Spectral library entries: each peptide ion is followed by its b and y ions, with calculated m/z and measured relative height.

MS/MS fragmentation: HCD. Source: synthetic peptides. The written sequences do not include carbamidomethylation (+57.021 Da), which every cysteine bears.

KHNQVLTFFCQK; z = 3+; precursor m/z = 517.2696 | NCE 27
147.113 : 4 "y1" / 254.635 : 6 "b4++" / 266.161 : 5 "b2" / 275.171 : 7 "y2" / 291.639 : 4 "y4++" / 304.169 : 41 "b5++" / 360.711 : 31 "b6++" / 365.173 : 12 "y5++" / 380.204 : 3 "b3" / 411.235 : 13 "b7++"
415.697 : 9 "y6++" / 435.202 : 23 "y3" / 472.239 : 2 "y7++" / 484.769 : 5 "b8++" / 508.263 : 11 "b4" / 558.303 : 2 "b9++" / 582.270 : 62 "y4" / 607.331 : 36 "b5" / 638.319 : 2 "b10++" / 702.348 : 6 "b11++"
711.353 : 2 "y11++" / 720.415 : 15 "b6" / 729.339 : 56 "y5" / 821.463 : 7 "b7" / 830.387 : 100 "y6" / 943.471 : 28 "y7" / 968.531 : 2 "b8" / 1042.539 : 1 "y8"

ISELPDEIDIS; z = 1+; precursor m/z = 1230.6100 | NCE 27
201.123 : 4 "b2" / 330.166 : 32 "b3" / 443.250 : 21 "b4" / 540.303 : 9 "b5" / 655.330 : 24 "b6" / 784.372 : 57 "b7" / 788.367 : 100 "y7" / 897.456 : 31 "b8" / 901.451 : 16 "y8" / 1012.483 : 54 "b9"
1030.494 : 2 "y9" / 1125.567 : 23 "b10"

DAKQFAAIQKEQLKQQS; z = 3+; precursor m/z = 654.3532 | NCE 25
234.108 : 25 "y2" / 443.225 : 25 "b4" / 490.262 : 25 "y4" / 650.865 : 25 "y11++" / 686.383 : 50 "y12++" / 732.367 : 50 "b7" / 736.399 : 25 "b13++" / 759.917 : 100 "y13++" / 800.446 : 25 "b14++" / 823.947 : 100 "y14++"
845.452 : 25 "b8" / 860.447 : 25 "y7" / 864.476 : 50 "b15++"

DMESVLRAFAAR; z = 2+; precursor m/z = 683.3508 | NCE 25
175.119 : 15 "y1" / 246.156 : 1 "y2" / 247.075 : 4 "b2" / 317.193 : 2 "y3" / 376.117 : 3 "b3" / 452.280 : 1 "y8++" / 463.149 : 2 "b4" / 464.262 : 1 "y4" / 495.796 : 26 "y9++" / 535.299 : 4 "y5"
560.317 : 3 "y10++" / 596.295 : 1 "b11++" / 625.837 : 100 "y11++" / 831.403 : 2 "b7" / 902.440 : 2 "b8" / 1049.508 : 2 "b9" / 1120.546 : 3 "b10" / 1191.583 : 9 "b11"

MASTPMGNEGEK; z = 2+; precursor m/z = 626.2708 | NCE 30
147.113 : 5 "y1" / 203.085 : 25 "b2" / 290.117 : 8 "b3" / 333.177 : 4 "y3" / 391.165 : 2 "b4" / 431.192 : 30 "y8++" / 462.219 : 2 "y4" / 481.716 : 5 "y9++" / 560.751 : 6 "y11++" / 576.262 : 1 "y5"
633.284 : 14 "y6" / 764.324 : 9 "y7" / 861.377 : 100 "y8" / 962.425 : 10 "y9" / 1049.457 : 28 "y10" / 1120.494 : 10 "y11"

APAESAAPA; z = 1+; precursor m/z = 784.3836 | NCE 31
169.097 : 39 "b2" / 187.108 : 63 "y2" / 240.134 : 34 "b3" / 369.177 : 56 "b4" / 456.209 : 33 "b5" / 527.246 : 96 "b6" / 598.283 : 100 "b7"